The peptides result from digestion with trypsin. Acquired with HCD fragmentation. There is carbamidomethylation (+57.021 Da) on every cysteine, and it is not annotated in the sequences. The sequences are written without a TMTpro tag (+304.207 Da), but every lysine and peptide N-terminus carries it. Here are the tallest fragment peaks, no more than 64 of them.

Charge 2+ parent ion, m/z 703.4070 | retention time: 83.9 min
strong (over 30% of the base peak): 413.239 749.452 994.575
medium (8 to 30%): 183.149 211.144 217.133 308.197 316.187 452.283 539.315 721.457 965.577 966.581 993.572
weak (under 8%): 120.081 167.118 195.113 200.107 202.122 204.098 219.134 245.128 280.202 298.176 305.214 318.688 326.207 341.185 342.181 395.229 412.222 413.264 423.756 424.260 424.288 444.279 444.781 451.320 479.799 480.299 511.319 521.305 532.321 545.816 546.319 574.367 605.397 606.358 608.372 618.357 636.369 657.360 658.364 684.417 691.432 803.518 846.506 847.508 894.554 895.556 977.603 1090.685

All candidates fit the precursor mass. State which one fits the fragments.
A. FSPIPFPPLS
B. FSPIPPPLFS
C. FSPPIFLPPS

A, i.e. FSPIPFPPLS. Per candidate, the matched b and y ions number 10 for A, 6 for B and 6 for C.

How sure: 99%
What each peak is: 120.081 is imm F, 167.118 is internal PP-CO, 183.149 is internal PI-CO, 195.113 is internal PP, 211.144 is internal PI, 217.133 is internal PF-CO, 219.134 is y2, 245.128 is internal PF, 298.176 is y3-H2O, 305.214 is whole tag, 308.197 is internal PIP, 316.187 is y3, 342.181 is internal PFP, 395.229 is y4-H2O, 413.239 is y4, 424.288 is a1, 452.283 is b1, 511.319 is a2, 521.305 is b2-H2O, 539.315 is b2, 608.372 is a3, 618.357 is b3-H2O, 636.369 is b3, 657.360 is y6, 721.457 is a4, 749.452 is b4, 846.506 is b5, 965.577 is a6, 993.572 is b6